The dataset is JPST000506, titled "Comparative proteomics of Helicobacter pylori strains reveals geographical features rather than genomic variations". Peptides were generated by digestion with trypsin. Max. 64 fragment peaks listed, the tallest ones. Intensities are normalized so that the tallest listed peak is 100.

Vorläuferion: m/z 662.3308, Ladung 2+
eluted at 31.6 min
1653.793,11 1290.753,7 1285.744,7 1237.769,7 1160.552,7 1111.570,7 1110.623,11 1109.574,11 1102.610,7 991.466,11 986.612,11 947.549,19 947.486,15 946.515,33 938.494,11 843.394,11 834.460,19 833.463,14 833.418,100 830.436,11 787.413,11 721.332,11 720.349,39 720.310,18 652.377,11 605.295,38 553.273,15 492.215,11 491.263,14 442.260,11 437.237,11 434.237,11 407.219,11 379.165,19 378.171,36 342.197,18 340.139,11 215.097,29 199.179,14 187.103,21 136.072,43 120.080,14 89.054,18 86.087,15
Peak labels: y4 492.215, y6 720.349, y7 833.418, y8 946.515, y9 1109.574, b3 378.171
ID: DVYIIDLMEGR (probable, 90%)
Elemental formula: C58H94N14O19S | Calculated monoisotopic mass: 1322.6540 Da | Share of listed intensity explained: 30% | Cleavages seen: 5 of 10 | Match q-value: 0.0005 | Precursor neutral mass: 1322.647 Da | Order taken from the database: D1-V2, D6-L7, M8-R11